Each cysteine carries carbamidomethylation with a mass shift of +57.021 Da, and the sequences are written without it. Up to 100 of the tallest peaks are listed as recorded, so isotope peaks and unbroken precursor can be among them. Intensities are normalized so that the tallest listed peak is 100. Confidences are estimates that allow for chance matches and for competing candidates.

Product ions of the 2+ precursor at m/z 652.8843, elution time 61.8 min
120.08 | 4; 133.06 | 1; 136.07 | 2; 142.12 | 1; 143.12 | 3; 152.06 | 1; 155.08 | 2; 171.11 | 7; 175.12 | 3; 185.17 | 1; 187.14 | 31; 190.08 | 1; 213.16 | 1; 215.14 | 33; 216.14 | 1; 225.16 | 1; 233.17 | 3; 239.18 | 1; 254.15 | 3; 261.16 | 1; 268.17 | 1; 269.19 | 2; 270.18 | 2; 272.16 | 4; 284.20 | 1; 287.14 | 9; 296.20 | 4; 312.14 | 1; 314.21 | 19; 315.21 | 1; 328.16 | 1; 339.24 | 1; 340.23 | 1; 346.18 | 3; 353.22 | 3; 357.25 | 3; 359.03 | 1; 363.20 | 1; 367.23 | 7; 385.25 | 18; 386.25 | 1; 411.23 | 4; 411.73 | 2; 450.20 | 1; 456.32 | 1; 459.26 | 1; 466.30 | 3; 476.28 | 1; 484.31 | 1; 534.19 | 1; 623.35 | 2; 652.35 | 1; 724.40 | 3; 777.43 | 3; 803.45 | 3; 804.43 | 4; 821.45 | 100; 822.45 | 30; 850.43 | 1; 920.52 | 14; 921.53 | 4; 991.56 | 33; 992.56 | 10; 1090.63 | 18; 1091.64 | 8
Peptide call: TLVAVPTFITSR
Confidence: confident
Chemical formula: C60H101N15O17
Calculated monoisotopic mass: 1303.7500 Da
Precursor mass error: +3.1 ppm
Backbone bonds with an ion: 9 of 11
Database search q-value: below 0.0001
Taxon: Brucella abortus
Residues the ladder does not order: T1-L2, T10-S11
Annotation: 120.08 [immonium F]; 143.12 [VA-CO internal]; 171.11 [VA internal]; 175.12 [y1]; 185.17 [LV-CO internal]; 187.14 [a2]; 213.16 [LV internal]; 215.14 [b2]; 216.14 [b2 M+1]; 233.17 [FI-CO internal]; 261.16 [FI internal]; 268.17 [AVP internal]; 270.18 [VAV internal]; 284.20 [LVA internal]; 296.20 [b3-H2O]; 314.21 [b3]; 315.21 [b3 M+1]; 346.18 [y3-NH3]; 357.25 [a4]; 363.20 [y3]; 367.23 [b4-H2O]; 385.25 [b4]; 386.25 [b4 M+1]; 411.23 [y7^2]; 411.73 [y7^2 M+1]; 456.32 [a5]; 459.26 [PTFI internal]; 466.30 [b5-H2O]; 476.28 [y4]; 484.31 [b5]; 623.35 [y5]; 724.40 [y6]; 803.45 [y7-H2O]; 804.43 [y7-NH3]; 821.45 [y7]; 920.52 [y8]; 921.53 [y8 M+1]; 991.56 [y9]; 992.56 [y9 M+1]; 1090.63 [y10]; 1091.64 [y10 M+1]

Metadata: The biological source of the sample is Brucella abortus. Conditions of this sample: strain: 104-M; material: cells. The peptides result from digestion with trypsin. Acquisition was done on Q Exactive.